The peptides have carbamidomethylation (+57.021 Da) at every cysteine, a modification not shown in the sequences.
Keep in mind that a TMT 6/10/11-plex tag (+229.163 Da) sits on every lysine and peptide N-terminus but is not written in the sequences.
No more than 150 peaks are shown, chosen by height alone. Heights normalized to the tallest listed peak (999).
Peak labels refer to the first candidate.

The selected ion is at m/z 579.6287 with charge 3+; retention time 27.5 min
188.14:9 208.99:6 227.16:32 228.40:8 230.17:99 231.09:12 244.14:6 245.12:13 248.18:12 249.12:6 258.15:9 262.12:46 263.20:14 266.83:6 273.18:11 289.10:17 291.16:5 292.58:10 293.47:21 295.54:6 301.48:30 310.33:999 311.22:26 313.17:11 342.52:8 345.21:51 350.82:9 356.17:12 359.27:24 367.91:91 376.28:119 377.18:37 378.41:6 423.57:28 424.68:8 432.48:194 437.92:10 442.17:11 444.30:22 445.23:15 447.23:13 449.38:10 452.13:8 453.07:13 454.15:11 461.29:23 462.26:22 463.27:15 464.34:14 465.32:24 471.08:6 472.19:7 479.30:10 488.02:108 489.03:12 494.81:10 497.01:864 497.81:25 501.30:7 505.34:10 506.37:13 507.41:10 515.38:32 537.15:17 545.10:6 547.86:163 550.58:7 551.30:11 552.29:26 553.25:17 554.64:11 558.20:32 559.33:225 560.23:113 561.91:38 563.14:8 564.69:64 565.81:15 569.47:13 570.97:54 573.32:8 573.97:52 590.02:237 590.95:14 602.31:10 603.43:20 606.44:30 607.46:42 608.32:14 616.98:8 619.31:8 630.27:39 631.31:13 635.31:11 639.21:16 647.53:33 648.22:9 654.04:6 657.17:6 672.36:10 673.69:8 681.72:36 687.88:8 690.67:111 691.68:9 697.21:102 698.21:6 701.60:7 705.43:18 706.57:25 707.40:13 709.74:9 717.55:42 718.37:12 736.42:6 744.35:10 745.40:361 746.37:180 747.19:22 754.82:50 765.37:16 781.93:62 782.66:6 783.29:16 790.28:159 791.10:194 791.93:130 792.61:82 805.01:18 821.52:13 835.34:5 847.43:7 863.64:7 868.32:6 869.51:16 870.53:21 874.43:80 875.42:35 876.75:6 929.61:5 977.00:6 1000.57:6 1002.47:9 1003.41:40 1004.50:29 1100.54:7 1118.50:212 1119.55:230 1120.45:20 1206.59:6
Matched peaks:
y3^2+	310.33
y6^2+	497.01
b5	745.40
y8^2+	590.02
b3	559.33
b8	1118.50
y5^2+	432.48
b5 isotope	746.37
y1	376.28
y6-H2O^2+	488.02
y10^2+	697.21
y4^2+	367.91
b6	874.43
b1	345.21
b7	1003.41
b4	630.27
y1 isotope	377.18
b6 isotope	875.42
y9^2+	647.53
y2-NH3	515.38
b7 isotope	1004.50
y1-NH3	359.27
b2	444.30
b9^2+	603.43
b4 isotope	631.31
Proposed peptides:
- DVDADEEDSRK, probability 99%
Matched intensity: 57%
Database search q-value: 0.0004
Taxon: Mus musculus

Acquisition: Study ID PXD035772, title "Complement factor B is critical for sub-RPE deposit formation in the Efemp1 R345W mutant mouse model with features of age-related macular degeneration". Biological source: Mus musculus. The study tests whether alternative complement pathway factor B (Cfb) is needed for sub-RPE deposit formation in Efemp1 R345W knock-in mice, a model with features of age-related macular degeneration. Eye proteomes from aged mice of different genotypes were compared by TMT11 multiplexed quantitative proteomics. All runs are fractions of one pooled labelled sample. Enzyme: trypsin. Data were collected with CID fragmentation on Orbitrap Fusion Lumos. Fragments were measured at unit resolution, so match them within 0.5 m/z.